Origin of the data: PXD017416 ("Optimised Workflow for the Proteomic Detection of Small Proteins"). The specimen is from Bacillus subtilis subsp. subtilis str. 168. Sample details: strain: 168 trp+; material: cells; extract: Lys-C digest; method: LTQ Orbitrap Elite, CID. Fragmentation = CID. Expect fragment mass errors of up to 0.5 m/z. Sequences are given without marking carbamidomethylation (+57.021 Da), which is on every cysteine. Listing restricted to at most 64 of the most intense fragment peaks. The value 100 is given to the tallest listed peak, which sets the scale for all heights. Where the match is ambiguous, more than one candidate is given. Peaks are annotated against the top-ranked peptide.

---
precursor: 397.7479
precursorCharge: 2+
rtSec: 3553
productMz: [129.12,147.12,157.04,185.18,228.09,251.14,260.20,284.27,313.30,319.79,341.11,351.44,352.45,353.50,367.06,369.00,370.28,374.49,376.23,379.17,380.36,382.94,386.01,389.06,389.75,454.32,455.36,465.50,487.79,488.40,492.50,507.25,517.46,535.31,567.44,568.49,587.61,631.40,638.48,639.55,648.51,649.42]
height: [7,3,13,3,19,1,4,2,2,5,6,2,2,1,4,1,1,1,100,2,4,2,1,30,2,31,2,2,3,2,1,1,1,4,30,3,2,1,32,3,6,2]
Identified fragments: 147.12 [y1 +K], 454.32 [y4 +IGH], 567.44 [y5 +I], 228.09 [b2 +QV], 129.12 [y1-H2O], 389.06 [p-H2O 2+], 455.36 [y4 iso1], 568.49 [y5 iso1]
Rank 1: QVIIGHK
Posterior probability: 0.95
Precursor mass error: +0.3 ppm; Bonds covered: 3 of 6; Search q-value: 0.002; Protein's organism: Bacillus subtilis; Observed mass: 793.481 Da